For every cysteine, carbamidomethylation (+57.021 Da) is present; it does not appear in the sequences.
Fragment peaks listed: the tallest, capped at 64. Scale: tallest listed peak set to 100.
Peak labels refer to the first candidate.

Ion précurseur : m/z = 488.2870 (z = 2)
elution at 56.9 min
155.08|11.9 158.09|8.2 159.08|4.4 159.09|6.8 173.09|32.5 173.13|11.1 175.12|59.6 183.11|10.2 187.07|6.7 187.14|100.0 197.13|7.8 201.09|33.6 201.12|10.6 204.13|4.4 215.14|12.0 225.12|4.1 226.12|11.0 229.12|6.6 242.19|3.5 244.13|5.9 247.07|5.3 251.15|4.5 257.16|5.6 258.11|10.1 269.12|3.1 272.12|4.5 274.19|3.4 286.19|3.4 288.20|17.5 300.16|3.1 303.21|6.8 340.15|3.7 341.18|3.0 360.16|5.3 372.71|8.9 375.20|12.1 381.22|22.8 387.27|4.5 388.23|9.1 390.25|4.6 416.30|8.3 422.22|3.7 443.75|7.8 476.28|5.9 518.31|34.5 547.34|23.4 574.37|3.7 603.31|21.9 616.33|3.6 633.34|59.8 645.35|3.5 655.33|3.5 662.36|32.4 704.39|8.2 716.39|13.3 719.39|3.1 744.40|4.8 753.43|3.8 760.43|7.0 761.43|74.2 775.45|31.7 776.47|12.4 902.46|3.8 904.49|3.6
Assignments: 175.12 (y1 +R), 274.19 (y2 +V), 387.27 (y3 +I), 518.31 (y4 +M), 633.34 (y5 +D), 761.43 (y6 +K), 381.22 (y6++), 215.14 (b2 +TI), 158.09 (y1-NH3), 257.16 (y2-NH3), 744.40 (y6-NH3), 372.71 (y6-NH3++), 197.13 (b2-H2O), 187.14 (a2), 242.19 (internal IK), 244.13 (internal KD), 247.07 (internal DM), 360.16 (internal DMI)
Possible sequences:
#1 TIKDMIVR	confident
Chemical formula: C42H78N12O12S; Calculated monoisotopic mass: 974.5583 Da; Precursor mass error: +1.2 ppm; Share of listed intensity explained: 49%; Bond coverage: 6 of 7; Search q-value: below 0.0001; Source protein: Isoleucine--tRNA ligase (ileS, Q5LNR7); Protein's organism: Ruegeria pomeroyi; Measured neutral mass: 974.559 Da
Probable second peptide in the scan: AELDMLKR (2+, m/z 488.27): 201.09 (b2), 303.21 (y2), 547.34 (y4), 662.36 (y5), 775.45 (y6), 904.49 (y7)

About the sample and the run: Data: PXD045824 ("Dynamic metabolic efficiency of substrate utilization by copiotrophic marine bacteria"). The study covers Alteromonas macleodii and Ruegeria pomeroyi DSS-3. Digestion protease: trypsin. The instrument was Orbitrap Fusion.